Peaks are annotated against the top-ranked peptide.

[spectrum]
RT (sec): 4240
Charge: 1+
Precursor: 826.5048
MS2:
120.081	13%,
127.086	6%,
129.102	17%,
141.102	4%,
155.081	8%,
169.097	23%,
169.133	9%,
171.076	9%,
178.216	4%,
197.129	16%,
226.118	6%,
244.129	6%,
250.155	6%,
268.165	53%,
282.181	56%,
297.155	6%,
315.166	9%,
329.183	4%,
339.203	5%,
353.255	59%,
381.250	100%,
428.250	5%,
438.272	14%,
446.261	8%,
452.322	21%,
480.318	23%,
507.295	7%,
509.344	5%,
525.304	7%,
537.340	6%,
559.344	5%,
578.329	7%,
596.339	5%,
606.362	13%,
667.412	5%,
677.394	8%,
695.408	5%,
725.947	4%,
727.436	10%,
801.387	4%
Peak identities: 446.261 [y5], 559.344 [y6], 727.436 [y8], 197.129 [b2], 268.165 [b3], 381.250 [b4], 480.318 [b5], 537.340 [b6], 695.408 [b8], 329.183 [y4-H2O], 428.250 [y5-H2O], 606.362 [b7-H2O], 677.394 [b8-H2O], 169.133 [a2], 353.255 [a4], 452.322 [a5], 509.344 [a6], 667.412 [a8], 141.102 [PA-CO internal], 169.097 [PA internal], 226.118 [VGS-H2O internal], 244.129 [VGS internal], 282.181 [PAI internal], 315.166 [VGSA internal], 438.272 [PAIVG internal], 525.304 [PAIVGS internal]
Best match: VPAIVGSAL
How sure: 0.99
Modifications: none | Formula: C38H67N9O11 | Error: +1.8 ppm | Cleavages seen: 7 of 8 | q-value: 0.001 | Protein match: Monocyte to macrophage differentiation factor (MMD, Q15546) | Taxon: Homo sapiens | Precursor neutral mass: 825.498 Da | Stretches of unproven order: S7-A8

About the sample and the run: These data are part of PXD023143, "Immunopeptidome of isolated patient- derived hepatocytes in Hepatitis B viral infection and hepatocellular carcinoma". Sample species: Homo sapiens. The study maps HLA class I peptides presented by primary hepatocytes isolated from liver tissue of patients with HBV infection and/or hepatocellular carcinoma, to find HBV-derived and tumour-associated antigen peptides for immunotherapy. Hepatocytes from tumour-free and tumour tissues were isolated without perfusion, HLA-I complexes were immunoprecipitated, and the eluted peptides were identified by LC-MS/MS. Sample conditions: extract: HLA-I bound peptides (immunoprecipitation). Digestion enzyme: none used. Acquisition details: instrument Orbitrap Fusion Lumos, fragmentation HCD.